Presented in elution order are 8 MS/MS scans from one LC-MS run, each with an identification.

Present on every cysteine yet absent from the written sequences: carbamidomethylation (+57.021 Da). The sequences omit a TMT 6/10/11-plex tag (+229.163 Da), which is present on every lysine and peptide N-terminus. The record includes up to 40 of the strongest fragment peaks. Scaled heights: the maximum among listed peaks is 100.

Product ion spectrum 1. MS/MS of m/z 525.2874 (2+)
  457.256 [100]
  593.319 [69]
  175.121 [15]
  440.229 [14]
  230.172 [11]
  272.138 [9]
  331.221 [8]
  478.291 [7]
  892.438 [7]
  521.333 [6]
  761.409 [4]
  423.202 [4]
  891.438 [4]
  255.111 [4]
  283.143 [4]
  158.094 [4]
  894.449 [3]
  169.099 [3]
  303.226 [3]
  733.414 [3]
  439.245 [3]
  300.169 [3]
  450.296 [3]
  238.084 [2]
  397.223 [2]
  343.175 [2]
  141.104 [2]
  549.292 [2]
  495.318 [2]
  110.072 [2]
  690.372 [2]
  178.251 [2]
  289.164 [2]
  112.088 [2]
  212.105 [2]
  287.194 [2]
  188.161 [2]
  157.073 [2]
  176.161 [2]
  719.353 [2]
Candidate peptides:
1. TFDPANR, probability 0.99
Assigned peaks: 175.121 [y1], 289.164 [y2], 457.256 [y4], 719.353 [y6], 331.221 [b1], 478.291 [b2], 593.319 [b3], 690.372 [b4], 761.409 [b5], 158.094 [y1-NH3], 272.138 [y2-NH3], 343.175 [y3-NH3], 439.245 [y4-H2O], 440.229 [y4-NH3], 303.226 [a1], 450.296 [a2], 733.414 [a5], 141.104 [internal PA-CO], 169.099 [internal PA], 283.143 [internal PAN], 112.088 [Imm-R-NH3], 230.172 [intact tag]

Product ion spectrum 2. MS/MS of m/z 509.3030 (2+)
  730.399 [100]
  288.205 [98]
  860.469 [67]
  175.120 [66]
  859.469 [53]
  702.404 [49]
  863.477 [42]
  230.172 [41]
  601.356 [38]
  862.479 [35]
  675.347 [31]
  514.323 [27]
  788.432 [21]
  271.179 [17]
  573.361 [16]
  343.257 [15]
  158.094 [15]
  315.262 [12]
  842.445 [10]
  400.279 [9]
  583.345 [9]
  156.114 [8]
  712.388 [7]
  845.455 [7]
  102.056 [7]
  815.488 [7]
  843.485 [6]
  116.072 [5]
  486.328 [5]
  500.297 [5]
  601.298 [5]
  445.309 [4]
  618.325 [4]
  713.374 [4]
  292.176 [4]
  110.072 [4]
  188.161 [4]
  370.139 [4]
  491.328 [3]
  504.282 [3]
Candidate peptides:
1. LGNSEIR, probability 0.99
Assigned peaks: 175.120 [y1], 288.205 [y2], 504.282 [y4], 618.325 [y5], 675.347 [y6], 343.257 [b1], 400.279 [b2], 514.323 [b3], 601.356 [b4], 730.399 [b5], 843.485 [b6], 158.094 [y1-NH3], 271.179 [y2-NH3], 601.298 [y5-NH3], 583.345 [b4-H2O], 712.388 [b5-H2O], 713.374 [b5-NH3], 315.262 [a1], 486.328 [a3], 573.361 [a4], 702.404 [a5], 815.488 [a6], 500.297 [prec-H2O(2+)], 102.056 [Imm-E], 230.172 [intact tag]

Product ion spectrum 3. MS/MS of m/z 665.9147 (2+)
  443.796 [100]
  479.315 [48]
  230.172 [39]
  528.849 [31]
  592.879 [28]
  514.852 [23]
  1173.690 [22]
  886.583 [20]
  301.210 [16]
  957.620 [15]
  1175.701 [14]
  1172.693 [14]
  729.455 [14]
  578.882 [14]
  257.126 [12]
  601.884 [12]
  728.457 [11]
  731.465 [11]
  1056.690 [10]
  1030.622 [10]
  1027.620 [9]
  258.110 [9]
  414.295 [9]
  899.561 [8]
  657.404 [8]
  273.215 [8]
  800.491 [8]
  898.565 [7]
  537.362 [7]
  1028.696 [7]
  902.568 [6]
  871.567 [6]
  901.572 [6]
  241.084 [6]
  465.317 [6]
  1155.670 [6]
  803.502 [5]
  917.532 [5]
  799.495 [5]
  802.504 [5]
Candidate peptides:
1. ALKDAVQQ, probability 0.99
Assigned peaks: 917.532 [y6], 1030.622 [y7], 301.210 [b1], 414.295 [b2], 886.583 [b4], 443.796 [b4(2+)], 957.620 [b5], 479.315 [b5(2+)], 1056.690 [b6], 528.849 [b6(2+)], 592.879 [b7(2+)], 257.126 [y2-H2O], 258.110 [y2-NH3], 273.215 [a1], 1028.696 [a6], 657.404 [prec-NH3(2+)], 230.172 [intact tag]

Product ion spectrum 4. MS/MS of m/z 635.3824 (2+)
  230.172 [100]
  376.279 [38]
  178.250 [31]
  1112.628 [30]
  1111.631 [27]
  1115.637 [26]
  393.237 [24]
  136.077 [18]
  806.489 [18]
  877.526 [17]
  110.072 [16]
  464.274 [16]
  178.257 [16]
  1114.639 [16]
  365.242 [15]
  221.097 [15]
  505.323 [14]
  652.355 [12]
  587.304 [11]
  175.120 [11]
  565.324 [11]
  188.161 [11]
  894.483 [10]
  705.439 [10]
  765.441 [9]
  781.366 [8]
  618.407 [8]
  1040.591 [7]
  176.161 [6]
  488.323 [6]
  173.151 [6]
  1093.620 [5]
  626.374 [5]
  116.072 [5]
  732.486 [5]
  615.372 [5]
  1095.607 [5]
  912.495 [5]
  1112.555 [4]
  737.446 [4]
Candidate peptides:
1. YATSLEK, probability 0.99
Assigned peaks: 376.279 [y1], 505.323 [y2], 618.407 [y3], 705.439 [y4], 806.489 [y5], 877.526 [y6], 393.237 [b1], 464.274 [b2], 565.324 [b3], 652.355 [b4], 765.441 [b5], 894.483 [b6], 365.242 [a1], 737.446 [a5], 626.374 [prec-H2O(2+)], 136.077 [Imm-Y], 230.172 [intact tag]

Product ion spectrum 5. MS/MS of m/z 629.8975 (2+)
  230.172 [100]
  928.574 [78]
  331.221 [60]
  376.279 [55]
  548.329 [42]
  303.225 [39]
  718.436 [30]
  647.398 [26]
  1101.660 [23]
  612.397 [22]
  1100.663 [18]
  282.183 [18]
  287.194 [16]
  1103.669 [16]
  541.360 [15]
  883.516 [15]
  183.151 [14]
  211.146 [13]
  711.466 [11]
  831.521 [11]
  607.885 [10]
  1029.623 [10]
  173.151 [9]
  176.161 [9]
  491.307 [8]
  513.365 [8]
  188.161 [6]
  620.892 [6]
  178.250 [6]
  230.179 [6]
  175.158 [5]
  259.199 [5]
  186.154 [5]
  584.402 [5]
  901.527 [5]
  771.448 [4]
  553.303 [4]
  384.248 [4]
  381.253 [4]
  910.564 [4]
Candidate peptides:
1. TPLAVGDK, probability 0.99
Assigned peaks: 376.279 [y1], 491.307 [y2], 548.329 [y3], 647.398 [y4], 718.436 [y5], 831.521 [y6], 928.574 [y7], 331.221 [b1], 541.360 [b3], 612.397 [b4], 711.466 [b5], 883.516 [b7], 910.564 [y7-H2O], 303.225 [a1], 513.365 [a3], 584.402 [a4], 620.892 [prec-H2O(2+)], 183.151 [internal PL-CO], 211.146 [internal PL], 282.183 [internal PLA], 381.253 [internal PLAV], 553.303 [internal PLAVGD], 230.172 [intact tag]

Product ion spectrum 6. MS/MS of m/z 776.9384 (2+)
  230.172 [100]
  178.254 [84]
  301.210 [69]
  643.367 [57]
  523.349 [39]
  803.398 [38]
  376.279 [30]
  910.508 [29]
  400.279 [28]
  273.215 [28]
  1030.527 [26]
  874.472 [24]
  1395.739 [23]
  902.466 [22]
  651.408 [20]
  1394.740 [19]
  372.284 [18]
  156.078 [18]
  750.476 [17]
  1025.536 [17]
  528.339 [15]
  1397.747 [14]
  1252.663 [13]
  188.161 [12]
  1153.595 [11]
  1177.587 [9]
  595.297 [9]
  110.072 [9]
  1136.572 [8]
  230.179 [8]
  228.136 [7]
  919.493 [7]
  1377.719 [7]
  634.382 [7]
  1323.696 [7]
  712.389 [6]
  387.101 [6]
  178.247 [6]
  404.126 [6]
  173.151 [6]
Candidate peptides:
1. AVQDCVQFK, probability 0.99
Assigned peaks: 376.279 [y1], 523.349 [y2], 651.408 [y3], 750.476 [y4], 910.508 [y5], 1025.536 [y6], 1153.595 [y7], 1252.663 [y8], 301.210 [b1], 400.279 [b2], 528.339 [b3], 643.367 [b4], 803.398 [b5], 902.466 [b6], 1030.527 [b7], 1177.587 [b8], 634.382 [y3-NH3], 1136.572 [y7-NH3], 273.215 [a1], 372.284 [a2], 874.472 [a6], 228.136 [internal VQ], 404.126 [internal QDC], 230.172 [intact tag]

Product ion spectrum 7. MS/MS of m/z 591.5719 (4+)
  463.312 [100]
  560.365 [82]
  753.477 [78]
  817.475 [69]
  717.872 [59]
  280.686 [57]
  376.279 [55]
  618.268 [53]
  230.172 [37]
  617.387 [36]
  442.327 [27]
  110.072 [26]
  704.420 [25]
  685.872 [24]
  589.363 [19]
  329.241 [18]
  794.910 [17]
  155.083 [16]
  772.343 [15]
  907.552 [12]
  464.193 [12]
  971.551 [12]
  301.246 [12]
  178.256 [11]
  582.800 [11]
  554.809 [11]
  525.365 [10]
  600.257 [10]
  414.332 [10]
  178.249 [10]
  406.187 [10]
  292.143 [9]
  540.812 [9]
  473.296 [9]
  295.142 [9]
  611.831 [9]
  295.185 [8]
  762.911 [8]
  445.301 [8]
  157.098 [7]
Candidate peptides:
1. VIM[+15.9949]LDPGHGGPDPGASGPSK, probability 0.99
Assigned peaks: 376.279 [y1], 463.312 [y2], 560.365 [y3], 280.686 [y3(2+)], 617.387 [y4], 704.420 [y5], 329.241 [b1], 442.327 [b2], 589.363 [b3], 817.475 [b5], 971.551 [b7], 554.809 [b8(2+)], 611.831 [b10(2+)], 717.872 [b12(2+)], 794.910 [b14(2+)], 445.301 [y2-H2O], 525.365 [b3-CH4SO], 753.477 [b5-CH4SO], 907.552 [b7-CH4SO], 301.246 [a1], 414.332 [a2], 155.083 [internal PG], 292.143 [internal PGH], 406.187 [internal PGHGG], 110.072 [Imm-H], 230.172 [intact tag]

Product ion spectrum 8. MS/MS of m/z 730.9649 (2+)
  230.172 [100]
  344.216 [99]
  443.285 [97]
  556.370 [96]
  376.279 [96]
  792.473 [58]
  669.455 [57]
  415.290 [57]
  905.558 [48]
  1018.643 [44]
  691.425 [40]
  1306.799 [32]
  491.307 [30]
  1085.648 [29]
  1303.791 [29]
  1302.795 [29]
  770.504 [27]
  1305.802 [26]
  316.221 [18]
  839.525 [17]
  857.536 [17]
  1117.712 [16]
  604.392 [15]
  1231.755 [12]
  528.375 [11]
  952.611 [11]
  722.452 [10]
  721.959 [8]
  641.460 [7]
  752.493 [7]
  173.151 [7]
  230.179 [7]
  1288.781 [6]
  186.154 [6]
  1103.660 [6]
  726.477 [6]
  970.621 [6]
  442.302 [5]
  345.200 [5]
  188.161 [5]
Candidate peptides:
1. NVLLTSIDK, probability 0.99
Assigned peaks: 376.279 [y1], 491.307 [y2], 604.392 [y3], 691.425 [y4], 792.473 [y5], 905.558 [y6], 1018.643 [y7], 1117.712 [y8], 344.216 [b1], 443.285 [b2], 556.370 [b3], 669.455 [b4], 770.504 [b5], 857.536 [b6], 970.621 [b7], 1085.648 [b8], 752.493 [b5-H2O], 839.525 [b6-H2O], 952.611 [b7-H2O], 316.221 [a1], 415.290 [a2], 528.375 [a3], 641.460 [a4], 721.959 [prec-H2O(2+)], 722.452 [prec-NH3(2+)], 230.172 [intact tag]

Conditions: The sample was obtained from Desulfitobacterium hafniense DCB-2. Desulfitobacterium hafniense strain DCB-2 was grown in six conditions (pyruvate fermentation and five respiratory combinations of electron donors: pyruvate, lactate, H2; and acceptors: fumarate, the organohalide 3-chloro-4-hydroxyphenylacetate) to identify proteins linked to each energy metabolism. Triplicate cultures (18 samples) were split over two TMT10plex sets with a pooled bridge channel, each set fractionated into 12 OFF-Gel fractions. The sample: strain: DCB-2; material: cells; extract: OFF-Gel peptide fraction; fraction: 04. Digestion was done with trypsin. Tandem mass spectra were obtained on Orbitrap Fusion Lumos by means of HCD fragmentation.